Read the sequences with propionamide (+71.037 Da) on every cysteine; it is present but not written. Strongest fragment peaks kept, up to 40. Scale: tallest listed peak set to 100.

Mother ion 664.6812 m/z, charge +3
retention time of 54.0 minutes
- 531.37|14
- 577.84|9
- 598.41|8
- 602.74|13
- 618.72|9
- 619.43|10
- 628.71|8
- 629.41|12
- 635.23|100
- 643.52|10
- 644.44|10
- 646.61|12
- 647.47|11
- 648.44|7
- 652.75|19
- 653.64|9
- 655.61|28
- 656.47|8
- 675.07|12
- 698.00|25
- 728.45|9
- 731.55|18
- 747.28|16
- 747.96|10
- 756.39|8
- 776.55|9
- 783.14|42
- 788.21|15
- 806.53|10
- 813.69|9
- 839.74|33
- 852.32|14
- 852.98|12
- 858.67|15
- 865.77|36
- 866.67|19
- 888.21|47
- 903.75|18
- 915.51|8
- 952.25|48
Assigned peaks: 531.37 is y5 | 698.00 is y13++ | 783.14 is y15++ +AV | 839.74 is y16++ +L | 903.75 is y17++ +Q | 598.41 is b6 | 756.39 is b8 +AS | 675.07 is b13++ | 731.55 is b14++ +I | 788.21 is b15++ +L | 888.21 is b17++ +EA | 952.25 is b18++ +K | 635.23 is b18+++
Candidates:
  DAQLAVASGKYDEILEAKA | 99%
Modified residues: none | Elemental formula: C87H142N22O31 | Precursor error: +0.3 ppm | Bond coverage: 10 of 18 | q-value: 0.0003 | Measured neutral mass: 1991.022 Da | Order taken from the database: D1-A2, A5-V6, A7-S8, G9-E13, E16-A17

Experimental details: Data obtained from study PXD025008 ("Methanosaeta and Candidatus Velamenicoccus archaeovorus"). The sample: run type: fraction series; organism: Methanosaeta and Candidatus Velamenicoccus archaeovorus (enrichment culture); material: cells; medium: methanogenic medium with limonene as carbon source; fraction: gel slice 10. Protease used: trypsin. Measured on LTQ Orbitrap Velos (CID). Fragments were measured at unit resolution, so match them within 0.5 m/z.